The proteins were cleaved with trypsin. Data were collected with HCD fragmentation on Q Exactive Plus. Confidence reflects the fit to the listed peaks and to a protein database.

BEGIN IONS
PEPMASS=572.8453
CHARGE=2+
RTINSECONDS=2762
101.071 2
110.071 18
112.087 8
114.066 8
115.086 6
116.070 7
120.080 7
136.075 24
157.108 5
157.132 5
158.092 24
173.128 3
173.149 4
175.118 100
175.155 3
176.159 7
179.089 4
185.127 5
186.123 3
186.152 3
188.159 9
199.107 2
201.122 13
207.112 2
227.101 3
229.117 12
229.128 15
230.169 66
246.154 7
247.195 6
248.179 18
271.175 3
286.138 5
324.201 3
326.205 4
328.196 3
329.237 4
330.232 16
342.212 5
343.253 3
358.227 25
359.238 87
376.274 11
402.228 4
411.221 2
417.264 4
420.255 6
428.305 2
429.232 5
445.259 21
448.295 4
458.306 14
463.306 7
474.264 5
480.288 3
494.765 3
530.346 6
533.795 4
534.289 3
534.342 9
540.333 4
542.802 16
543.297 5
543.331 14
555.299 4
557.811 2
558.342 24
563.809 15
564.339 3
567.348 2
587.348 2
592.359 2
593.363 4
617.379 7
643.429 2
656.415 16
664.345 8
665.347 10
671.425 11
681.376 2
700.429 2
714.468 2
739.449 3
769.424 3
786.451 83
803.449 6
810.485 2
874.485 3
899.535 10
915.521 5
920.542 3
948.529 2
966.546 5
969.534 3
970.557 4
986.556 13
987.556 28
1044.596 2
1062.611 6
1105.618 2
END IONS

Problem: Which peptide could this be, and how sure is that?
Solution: {"[TMT6plex]-QSLLDLAR": 0.99}

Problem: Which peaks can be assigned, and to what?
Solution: y1 at 175.118, y2 at 246.154, y3 at 359.238, y4 at 474.264, y5 at 587.348, y6 at 700.429, b1 at 358.227, b2 at 445.259, b3 at 558.342, b4 at 671.425, b5 at 786.451, b6 at 899.535, y1-H2O at 157.108, y1-NH3 at 158.092, y2-NH3 at 229.128, y3-NH3 at 342.212, b3-H2O at 540.333, b5-NH3 at 769.424, a1 at 330.232, a2 at 417.264, a3 at 530.346, a4 at 643.429, internal-LA-CO at 157.132, internal-SL-CO at 173.128, internal-LA at 185.127, internal-SL at 201.122, internal-LD at 229.117, internal-SLLD at 429.232, Imm-Q at 101.071, Imm-R-NH3 at 112.087, intact tag at 230.169

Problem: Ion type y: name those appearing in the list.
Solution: y1, y2, y3, y4, y5 and y6.

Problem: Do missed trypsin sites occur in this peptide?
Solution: The peptide contains none.

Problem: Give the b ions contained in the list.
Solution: b1, b2, b3, b4, b5 and b6.